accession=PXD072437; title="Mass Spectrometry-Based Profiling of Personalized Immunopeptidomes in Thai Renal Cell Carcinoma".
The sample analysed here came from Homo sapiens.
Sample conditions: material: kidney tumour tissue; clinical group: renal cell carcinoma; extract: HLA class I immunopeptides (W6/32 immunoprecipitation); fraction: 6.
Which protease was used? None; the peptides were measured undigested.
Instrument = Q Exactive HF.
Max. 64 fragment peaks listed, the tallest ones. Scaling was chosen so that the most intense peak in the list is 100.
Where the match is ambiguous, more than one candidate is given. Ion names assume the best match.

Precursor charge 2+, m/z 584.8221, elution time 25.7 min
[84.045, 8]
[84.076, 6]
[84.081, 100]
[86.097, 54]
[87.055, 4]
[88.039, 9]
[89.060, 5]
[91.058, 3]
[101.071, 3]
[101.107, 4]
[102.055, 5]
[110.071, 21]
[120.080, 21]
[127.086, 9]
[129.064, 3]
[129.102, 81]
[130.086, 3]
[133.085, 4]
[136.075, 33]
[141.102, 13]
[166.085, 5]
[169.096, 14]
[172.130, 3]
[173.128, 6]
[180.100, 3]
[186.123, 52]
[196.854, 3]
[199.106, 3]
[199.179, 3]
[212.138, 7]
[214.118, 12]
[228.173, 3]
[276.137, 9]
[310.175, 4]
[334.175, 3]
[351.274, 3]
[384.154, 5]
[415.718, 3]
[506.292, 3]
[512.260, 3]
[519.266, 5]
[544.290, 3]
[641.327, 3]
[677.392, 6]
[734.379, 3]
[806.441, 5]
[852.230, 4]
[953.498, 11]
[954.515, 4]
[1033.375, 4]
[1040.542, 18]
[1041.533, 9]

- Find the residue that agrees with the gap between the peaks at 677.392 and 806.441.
  The two peaks differ by 129.049; this matches glutamate (E), residue mass 129.043.

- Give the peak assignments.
  166.085 [y1 +F], 677.392 [y5], 806.441 [y6 +E], 953.498 [y7 +F], 1040.542 [y8 +S], 512.260 [y8-NH3²⁺], 199.106 [b2-NH3], 101.107 [a1], 84.045 [imm. E-H2O], 84.081 [imm. K-NH3], 86.097 [imm. L/I], 102.055 [imm. E], 120.080 [imm. F]

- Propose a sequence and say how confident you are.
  {"KSFEERLIF": "confident, 99%"}

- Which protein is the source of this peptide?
  Anoctamin-1 (ANO1, Q5XXA6), residues 600 to 608.

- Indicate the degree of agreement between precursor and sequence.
  The error is +0.7 ppm, given a calculated m/z of 584.8217.

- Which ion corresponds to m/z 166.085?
  You are looking at y1 at m/z 166.085, which corresponds to the last residue (F), charge 1+.